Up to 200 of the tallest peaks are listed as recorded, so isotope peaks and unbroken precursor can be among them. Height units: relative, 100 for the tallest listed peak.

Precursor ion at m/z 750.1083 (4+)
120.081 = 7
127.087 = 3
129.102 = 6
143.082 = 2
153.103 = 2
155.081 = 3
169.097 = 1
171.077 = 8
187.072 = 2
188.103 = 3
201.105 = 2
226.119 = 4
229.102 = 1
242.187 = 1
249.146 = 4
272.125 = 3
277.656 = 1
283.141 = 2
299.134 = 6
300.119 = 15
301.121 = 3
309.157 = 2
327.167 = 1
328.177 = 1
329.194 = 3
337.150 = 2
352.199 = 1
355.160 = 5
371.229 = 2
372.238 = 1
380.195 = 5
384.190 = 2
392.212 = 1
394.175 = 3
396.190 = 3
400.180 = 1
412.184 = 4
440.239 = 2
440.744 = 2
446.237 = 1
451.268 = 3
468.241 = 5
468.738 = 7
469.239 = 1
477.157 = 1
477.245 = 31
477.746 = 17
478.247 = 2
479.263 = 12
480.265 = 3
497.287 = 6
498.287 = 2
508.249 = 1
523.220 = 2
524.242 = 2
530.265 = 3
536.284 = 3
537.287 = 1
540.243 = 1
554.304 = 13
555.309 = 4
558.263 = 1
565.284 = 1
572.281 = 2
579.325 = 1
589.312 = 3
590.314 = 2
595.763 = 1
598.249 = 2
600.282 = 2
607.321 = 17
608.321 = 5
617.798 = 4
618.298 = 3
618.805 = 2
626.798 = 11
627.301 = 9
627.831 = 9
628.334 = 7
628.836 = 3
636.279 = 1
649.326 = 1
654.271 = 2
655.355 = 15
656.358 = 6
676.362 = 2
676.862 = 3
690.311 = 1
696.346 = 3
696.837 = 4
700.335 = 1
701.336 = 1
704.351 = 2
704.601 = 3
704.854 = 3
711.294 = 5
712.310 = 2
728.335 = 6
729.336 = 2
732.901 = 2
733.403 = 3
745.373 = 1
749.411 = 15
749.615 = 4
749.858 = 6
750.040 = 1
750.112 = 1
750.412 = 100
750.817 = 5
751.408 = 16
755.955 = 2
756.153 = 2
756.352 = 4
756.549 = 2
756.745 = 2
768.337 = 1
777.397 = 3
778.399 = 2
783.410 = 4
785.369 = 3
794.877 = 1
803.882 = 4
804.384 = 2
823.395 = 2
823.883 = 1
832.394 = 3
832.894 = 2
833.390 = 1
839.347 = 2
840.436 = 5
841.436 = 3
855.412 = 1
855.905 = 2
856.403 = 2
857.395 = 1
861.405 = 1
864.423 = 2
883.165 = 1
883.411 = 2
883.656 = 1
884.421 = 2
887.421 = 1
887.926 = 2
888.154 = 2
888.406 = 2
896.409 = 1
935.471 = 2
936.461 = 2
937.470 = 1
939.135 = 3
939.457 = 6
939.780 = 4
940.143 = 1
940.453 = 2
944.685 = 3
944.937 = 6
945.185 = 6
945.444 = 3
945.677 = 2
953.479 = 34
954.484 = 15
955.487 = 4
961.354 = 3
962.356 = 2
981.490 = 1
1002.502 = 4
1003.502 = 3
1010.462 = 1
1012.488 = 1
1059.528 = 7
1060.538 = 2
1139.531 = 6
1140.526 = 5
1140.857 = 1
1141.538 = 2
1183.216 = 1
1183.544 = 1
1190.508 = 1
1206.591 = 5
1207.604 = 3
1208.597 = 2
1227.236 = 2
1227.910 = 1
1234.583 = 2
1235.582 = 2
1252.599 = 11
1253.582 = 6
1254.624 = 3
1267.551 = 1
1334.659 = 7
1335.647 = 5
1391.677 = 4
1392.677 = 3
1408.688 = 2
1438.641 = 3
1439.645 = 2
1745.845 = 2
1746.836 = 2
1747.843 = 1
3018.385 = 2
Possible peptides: {"GPPGAVGAP[Oxidation]GPQGFQGPAGEP[Oxidation]GEP[Oxidation]GQTGPAGPR": "leaning"}
Measured neutral mass: 2996.404 Da
Annotation:
immonium F 120.08
a2 127.09
internal P[Oxidation]G-CO 143.08
b2 155.08
internal PA 169.10
internal P[Oxidation]G 171.08
internal GE 187.07
internal PQ 226.12
y5++ 249.15
y6++ 277.66
internal GPQ 283.14
internal P[Oxidation]GQ 299.13
internal GEP[Oxidation] 300.12
internal GEP[Oxidation] isotope 301.12
b4 309.16
internal TGPA 327.17
y7++ 328.18
y3 329.19
a5 352.20
internal PAGE 355.16
b5 380.20
internal QTGP 384.19
y8++ 392.21
internal P[Oxidation]GPQ 396.19
a6 451.27
y10-H2O++ 468.24
y10-NH3++ 468.74
y10-NH3++ isotope 469.24
y10++ 477.25
y10++ isotope 477.75
y10++ 2nd isotope 478.25
b6 479.26
b6 isotope 480.27
y5 497.29
y5 isotope 498.29
b7 536.28
b7 isotope 537.29
y6 554.30
y6 isotope 555.31
a8 579.33
b8-H2O 589.31
b8-H2O isotope 590.31
internal P[Oxidation]GEP[Oxidation]GQ 598.25
internal P[Oxidation]GPQGF 600.28
b8 607.32
b8 isotope 608.32
y13-H2O++ 617.80
y13-H2O++ isotope 618.30
y13-H2O++ 2nd isotope 618.81
y13++ 626.80
y13++ isotope 627.30
y7 655.36
y7 isotope 656.36
precursor++++ 750.11
b10 777.40
b10 isotope 778.40
y8 783.41
y17-H2O++ 794.88
y17++ 803.88
y17++ isotope 804.38
y9-NH3 823.40
y18-NH3++ 823.88
y18++ 832.39
y18++ isotope 832.89
y18++ 2nd isotope 833.39
y9 840.44
y9 isotope 841.44
y19-H2O++ 887.42
y19-H2O++ isotope 887.93
y19++ 896.41
y10-H2O 935.47
y10-NH3 936.46
y10-NH3 isotope 937.47
y10 953.48
y10 isotope 954.48
y10 2nd isotope 955.49
b12 1002.50
b12 isotope 1003.50
b13 1059.53
b13 isotope 1060.54
y12 1139.53
y12 isotope 1140.53
y12 2nd isotope 1141.54
b14 1206.59
b14 isotope 1207.60
y13-H2O 1234.58
y13-H2O isotope 1235.58
y13 1252.60
b15 1334.66
b16 1391.68
b16 isotope 1392.68
y15 1438.64
y15 isotope 1439.65
b20 1745.85
b20 isotope 1746.84
b20 2nd isotope 1747.84

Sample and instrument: Species sampled: Mus musculus. Sample details: material: primary myoblasts; genotype: floxed control (Tnf flox); time: 2 days differentiation; extract: nuclear protein fraction. Digestion was done with trypsin. Peptides were fragmented with HCD and the spectra were recorded on Orbitrap Exploris 480.